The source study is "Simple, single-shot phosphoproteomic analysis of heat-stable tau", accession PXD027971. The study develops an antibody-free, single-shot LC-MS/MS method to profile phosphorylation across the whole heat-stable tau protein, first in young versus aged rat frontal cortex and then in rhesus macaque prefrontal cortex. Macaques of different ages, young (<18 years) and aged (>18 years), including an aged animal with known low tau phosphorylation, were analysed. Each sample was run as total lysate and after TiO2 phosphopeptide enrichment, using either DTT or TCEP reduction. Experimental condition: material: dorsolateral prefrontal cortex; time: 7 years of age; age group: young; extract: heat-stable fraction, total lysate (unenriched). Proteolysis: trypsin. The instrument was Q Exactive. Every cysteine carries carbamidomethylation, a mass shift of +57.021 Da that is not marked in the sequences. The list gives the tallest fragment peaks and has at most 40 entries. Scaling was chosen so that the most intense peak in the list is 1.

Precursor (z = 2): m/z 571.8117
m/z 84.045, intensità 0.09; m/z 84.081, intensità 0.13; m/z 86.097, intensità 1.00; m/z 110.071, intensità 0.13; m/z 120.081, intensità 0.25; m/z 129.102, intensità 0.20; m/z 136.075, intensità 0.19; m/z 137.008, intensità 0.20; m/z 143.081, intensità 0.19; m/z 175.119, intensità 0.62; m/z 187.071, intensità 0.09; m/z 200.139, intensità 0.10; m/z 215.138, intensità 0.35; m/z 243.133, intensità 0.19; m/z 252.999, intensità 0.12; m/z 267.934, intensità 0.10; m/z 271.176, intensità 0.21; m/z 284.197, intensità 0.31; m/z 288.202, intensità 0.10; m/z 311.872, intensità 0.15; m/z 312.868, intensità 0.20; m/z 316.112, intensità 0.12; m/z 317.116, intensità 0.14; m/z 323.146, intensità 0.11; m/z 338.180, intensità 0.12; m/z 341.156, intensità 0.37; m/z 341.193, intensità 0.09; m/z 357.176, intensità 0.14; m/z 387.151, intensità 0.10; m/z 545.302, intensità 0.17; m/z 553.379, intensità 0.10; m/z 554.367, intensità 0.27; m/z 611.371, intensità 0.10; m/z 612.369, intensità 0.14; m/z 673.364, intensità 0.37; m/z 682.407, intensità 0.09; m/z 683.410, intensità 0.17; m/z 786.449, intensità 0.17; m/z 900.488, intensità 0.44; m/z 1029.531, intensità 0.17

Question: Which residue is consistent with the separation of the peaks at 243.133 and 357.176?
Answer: Observed difference: 114.043. Matching residue: asparagine (N). Residue mass: 114.043.

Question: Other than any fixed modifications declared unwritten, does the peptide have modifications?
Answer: No modifications to list.

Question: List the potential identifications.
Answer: IENLQEQLR, 99%

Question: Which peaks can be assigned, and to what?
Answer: y1 175.119, y2 288.202, y4 545.302, y5 673.364, y6 786.449, y7 900.488, y8 1029.531, b2 243.133, b3 357.176, y2-17 271.176, a2 215.138, immonium E-18 84.045, immonium L/I 86.097

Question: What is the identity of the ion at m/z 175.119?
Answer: The m/z 175.119 peak is y1, meaning the last residue (R), charge 1+.

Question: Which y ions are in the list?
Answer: y1, y2, y4, y5, y6, y7 and y8.